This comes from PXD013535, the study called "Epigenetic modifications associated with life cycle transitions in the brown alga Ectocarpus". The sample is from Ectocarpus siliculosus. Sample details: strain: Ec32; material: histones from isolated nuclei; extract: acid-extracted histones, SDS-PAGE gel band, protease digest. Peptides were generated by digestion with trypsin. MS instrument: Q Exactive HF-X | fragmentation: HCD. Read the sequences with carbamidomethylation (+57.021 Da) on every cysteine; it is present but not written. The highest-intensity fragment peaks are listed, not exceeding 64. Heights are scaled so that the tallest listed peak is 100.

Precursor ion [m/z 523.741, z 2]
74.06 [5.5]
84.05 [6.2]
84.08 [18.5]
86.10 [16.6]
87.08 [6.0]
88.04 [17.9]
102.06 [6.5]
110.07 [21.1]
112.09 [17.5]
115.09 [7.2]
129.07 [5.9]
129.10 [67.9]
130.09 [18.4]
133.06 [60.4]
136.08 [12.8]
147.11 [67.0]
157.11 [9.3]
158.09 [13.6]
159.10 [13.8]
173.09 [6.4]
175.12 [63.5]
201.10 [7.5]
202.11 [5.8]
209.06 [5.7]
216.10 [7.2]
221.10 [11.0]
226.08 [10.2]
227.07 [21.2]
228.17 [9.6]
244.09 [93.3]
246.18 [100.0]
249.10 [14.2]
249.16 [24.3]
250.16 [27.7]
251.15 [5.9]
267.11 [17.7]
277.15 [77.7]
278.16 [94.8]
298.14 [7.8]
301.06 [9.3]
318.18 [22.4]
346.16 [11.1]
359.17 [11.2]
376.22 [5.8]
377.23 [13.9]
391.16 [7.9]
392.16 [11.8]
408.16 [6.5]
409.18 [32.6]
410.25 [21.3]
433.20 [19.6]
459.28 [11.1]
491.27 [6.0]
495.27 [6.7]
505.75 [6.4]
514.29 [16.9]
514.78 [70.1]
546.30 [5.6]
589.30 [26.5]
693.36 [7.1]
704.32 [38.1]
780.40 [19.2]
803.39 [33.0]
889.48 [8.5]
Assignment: DQVDGVDGNK
Conf.: high, 99%
Alternatives: nothing close
PTMs: none
Elemental formula: C41H67N13O19
Theoretical neutral mass: 1045.4676 Da
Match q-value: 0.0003
Organism: Ectocarpus siliculosus
Stretches of unproven order: D1-Q2, G5-V6, G8-N9
Fragment annotation: 84.05 (Q-17 immonium), 84.08 (K-17 immonium), 88.04 (a1), 129.10 (y1-18), 130.09 (y1-17), 147.11 (y1), 216.10 (a2), 226.08 (b2-18), 227.07 (b2-17), 244.09 (b2), 318.18 (y3), 433.20 (y4), 589.30 (y6), 704.32 (y7), 803.39 (y8)